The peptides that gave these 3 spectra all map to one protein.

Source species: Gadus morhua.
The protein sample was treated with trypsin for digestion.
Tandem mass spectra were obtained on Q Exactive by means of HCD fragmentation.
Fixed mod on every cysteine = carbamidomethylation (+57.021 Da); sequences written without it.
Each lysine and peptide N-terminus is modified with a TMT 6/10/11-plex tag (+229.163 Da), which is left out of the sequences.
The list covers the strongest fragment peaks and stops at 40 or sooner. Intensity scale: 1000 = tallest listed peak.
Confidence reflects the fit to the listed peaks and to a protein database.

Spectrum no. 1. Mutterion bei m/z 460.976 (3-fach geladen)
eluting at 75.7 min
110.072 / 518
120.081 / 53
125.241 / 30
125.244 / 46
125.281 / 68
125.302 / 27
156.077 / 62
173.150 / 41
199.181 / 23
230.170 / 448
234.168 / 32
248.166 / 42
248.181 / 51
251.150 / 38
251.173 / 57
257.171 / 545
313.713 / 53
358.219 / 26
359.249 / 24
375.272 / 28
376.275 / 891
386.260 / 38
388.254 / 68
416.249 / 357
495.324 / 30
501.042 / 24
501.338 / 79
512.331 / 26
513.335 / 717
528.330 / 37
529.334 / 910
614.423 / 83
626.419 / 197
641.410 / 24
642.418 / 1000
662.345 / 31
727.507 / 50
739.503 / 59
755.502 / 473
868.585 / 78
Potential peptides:
1) WLLLLHK	99%
What each peak is: {"110.072": "H immonium", "230.170": "intact tag", "251.150": "int(LH)", "257.171": "y2(2+)", "313.713": "y3(2+)", "359.249": "y1-NH3", "376.275": "y1", "388.254": "a1", "416.249": "b1", "495.324": "y2-H2O", "501.338": "a2", "513.335": "y2", "529.334": "b2", "614.423": "a3", "626.419": "y3", "642.418": "b3", "727.507": "a4", "739.503": "y4", "755.502": "b4", "868.585": "b5"}

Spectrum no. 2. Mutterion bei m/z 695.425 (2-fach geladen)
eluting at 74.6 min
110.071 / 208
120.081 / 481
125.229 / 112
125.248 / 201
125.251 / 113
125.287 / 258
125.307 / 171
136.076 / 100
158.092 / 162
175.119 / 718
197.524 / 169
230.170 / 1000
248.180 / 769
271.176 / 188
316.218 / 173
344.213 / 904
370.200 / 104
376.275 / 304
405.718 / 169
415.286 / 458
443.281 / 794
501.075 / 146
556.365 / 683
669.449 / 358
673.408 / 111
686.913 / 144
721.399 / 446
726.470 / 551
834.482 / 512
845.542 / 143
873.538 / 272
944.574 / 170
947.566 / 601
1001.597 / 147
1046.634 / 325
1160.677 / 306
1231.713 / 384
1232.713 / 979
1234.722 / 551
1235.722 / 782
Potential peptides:
1) NVILGFAGTLR	99%
What each peak is: {"120.081": "F immonium", "158.092": "y1-NH3", "175.119": "y1", "230.170": "intact tag", "271.176": "y2-NH3", "316.218": "a1", "344.213": "b1", "415.286": "a2", "443.281": "b2", "556.365": "b3", "669.449": "b4", "686.913": "parent-NH3(2+)", "721.399": "y7", "726.470": "b5", "834.482": "y8", "845.542": "a6", "873.538": "b6", "944.574": "b7", "947.566": "y9", "1001.597": "b8", "1046.634": "y10"}

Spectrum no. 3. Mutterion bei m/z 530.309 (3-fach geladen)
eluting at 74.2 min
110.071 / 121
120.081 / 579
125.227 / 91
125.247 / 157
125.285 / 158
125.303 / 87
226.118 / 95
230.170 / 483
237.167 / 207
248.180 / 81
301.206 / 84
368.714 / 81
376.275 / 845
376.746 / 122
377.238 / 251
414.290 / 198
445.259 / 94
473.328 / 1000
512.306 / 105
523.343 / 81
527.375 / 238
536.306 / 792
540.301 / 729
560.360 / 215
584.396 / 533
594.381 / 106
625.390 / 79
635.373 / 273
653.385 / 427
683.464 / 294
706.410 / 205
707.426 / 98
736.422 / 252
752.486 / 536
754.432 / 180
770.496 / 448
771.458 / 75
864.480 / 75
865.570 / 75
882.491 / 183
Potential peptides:
1) FYLTQFSPK	99%
What each peak is: {"120.081": "F immonium", "230.170": "intact tag", "237.167": "y2(2+)", "376.275": "y1", "377.238": "b1", "473.328": "y2", "512.306": "a2", "540.301": "b2", "560.360": "y3", "625.390": "a3", "635.373": "b3-H2O", "653.385": "b3", "707.426": "y4", "736.422": "b4-H2O", "754.432": "b4", "864.480": "b5-H2O", "882.491": "b5"}

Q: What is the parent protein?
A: Glycogen debranching enzyme (agla, A0A8C5CN60).